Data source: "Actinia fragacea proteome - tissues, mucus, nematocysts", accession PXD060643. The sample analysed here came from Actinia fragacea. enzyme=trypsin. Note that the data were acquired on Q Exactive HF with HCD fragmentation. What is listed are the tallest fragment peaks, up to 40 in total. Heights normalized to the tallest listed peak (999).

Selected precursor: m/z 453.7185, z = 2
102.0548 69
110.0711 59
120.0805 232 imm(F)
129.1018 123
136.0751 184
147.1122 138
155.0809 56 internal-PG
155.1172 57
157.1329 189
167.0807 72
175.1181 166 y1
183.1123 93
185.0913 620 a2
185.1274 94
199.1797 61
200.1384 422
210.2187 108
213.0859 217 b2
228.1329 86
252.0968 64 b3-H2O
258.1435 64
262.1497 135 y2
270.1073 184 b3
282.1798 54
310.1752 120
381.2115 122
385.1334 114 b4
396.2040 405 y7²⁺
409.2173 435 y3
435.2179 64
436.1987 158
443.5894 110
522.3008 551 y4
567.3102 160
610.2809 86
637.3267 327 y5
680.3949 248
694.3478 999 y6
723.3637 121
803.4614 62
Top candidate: DPGDLFSR (99%)
Monoisotopic mass: 905.4243 Da; Error: -2.0 ppm; Matched intensity: 59%; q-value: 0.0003; Protein match: Protocadherin-like protein (LOC116305383, A0A6P8IZC5); Position in protein: 2200-2207